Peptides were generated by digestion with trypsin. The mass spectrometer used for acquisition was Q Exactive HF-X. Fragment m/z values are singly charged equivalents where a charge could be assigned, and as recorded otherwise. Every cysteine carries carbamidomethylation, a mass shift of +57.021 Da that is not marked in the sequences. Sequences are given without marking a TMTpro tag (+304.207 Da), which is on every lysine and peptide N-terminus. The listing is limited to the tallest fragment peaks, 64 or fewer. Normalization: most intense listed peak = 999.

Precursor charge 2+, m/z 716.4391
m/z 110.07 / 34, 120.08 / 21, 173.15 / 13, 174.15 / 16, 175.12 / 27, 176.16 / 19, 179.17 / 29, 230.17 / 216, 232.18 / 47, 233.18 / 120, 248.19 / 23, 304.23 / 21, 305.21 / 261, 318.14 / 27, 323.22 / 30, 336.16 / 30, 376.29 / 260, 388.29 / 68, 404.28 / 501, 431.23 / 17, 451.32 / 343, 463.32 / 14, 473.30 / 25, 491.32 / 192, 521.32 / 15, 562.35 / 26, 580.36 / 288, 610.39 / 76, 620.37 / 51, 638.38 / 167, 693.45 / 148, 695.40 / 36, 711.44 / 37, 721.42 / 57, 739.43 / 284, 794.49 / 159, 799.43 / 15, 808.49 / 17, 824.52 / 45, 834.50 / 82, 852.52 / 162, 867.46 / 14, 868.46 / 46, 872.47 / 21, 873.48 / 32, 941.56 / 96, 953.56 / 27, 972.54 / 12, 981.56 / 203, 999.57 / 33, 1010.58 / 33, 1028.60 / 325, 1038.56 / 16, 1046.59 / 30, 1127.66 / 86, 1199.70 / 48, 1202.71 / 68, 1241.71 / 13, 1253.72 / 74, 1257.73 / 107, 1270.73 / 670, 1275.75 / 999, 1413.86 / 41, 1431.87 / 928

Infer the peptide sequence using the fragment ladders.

The precursor ion (m/z 716.4391, charge 2+) has a neutral mass of 1430.864 Da.

The y series is read from the C-terminus and starts from water plus a proton (19.018):
y1 451.32: +432.30 = K(+304.21)
y2 580.36: +129.04 = E
y3 693.45: +113.09 = L/I
y4 794.49: +101.04 = T
y5 941.56: +147.07 = F
y6 1028.60: +87.04 = S
MH+ - last y ion: 403.27 = V with the terminal +304.21

Start at 1.007 (a proton) and follow the b series from the N-terminus:
b1 404.28: +403.27 = V with the terminal +304.21
b2 491.32: +87.04 = S
b3 638.38: +147.06 = F
b4 739.43: +101.05 = T
b5 852.52: +113.09 = L/I
b6 981.56: +129.04 = E
Interval from the last b ion to the full peptide (MH+ less H2O): 432.30 = K(+304.21)

The peptide comes out as VSFTIEK, calculated mass 1430.863 Da. The mass differences alone cannot distinguish L from I.

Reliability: almost certain, 99%
What each peak is:
120.08 → immonium F
305.21 → whole tag
318.14 → internal-SFT-H2O
336.16 → internal-SFT
376.29 → a1
404.28 → b1
451.32 → y1
463.32 → a2
473.30 → b2-H2O
491.32 → b2
562.35 → y2-H2O
580.36 → y2
610.39 → a3
620.37 → b3-H2O
638.38 → b3
693.45 → y3
711.44 → a4
721.42 → b4-H2O
739.43 → b4
794.49 → y4
824.52 → a5
834.50 → b5-H2O
852.52 → b5
941.56 → y5
953.56 → a6
981.56 → b6
1010.58 → y6-H2O
1028.60 → y6
1431.87 → precursor